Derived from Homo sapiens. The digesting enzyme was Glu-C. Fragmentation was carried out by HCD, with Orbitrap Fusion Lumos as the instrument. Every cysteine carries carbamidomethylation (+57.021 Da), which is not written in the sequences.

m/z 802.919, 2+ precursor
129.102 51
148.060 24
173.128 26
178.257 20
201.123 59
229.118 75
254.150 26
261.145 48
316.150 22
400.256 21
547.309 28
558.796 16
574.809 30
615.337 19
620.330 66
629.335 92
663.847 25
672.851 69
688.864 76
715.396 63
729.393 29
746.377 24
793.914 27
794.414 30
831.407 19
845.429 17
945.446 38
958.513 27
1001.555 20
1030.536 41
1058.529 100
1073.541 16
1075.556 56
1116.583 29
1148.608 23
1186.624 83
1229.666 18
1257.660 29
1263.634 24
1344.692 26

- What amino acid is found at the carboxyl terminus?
  E (glutamate).

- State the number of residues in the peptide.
  It has 14 residues.

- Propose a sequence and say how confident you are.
  IDLDSMRNLKASLE
Probability correct: 0.99

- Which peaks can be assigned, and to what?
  {"b9": 1058.53, "b11++": 629.34, "b10": 1186.62, "y12++": 688.86, "b2": 229.12, "b12++": 672.85, "b11-H2O++": 620.33, "a2": 201.12, "y2": 261.15, "a9": 1030.54, "b8": 945.45, "y10++": 574.81, "p-NH3++": 794.41, "b11": 1257.66, "b13++": 729.39, "y5": 547.31, "p-H2O++": 793.91, "b12": 1344.69, "b12-H2O++": 663.85, "y13++": 746.38, "y1": 148.06, "y11": 1263.63, "y10": 1148.61, "int(LDS)": 316.15, "int(LKAS)": 400.26, "b7": 831.41, "a11": 1229.67}

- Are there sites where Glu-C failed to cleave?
  None present.

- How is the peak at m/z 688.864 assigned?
  The peak at m/z 688.864 is y12++: the last 12 residues (LDSMRNLKASLE), charge 2+.

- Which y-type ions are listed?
  y1, y2, y5, y10, y11, y12 and y13.

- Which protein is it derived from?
  Keratin, type I cytoskeletal 18 (KRT18, P05783), residues 308 to 321.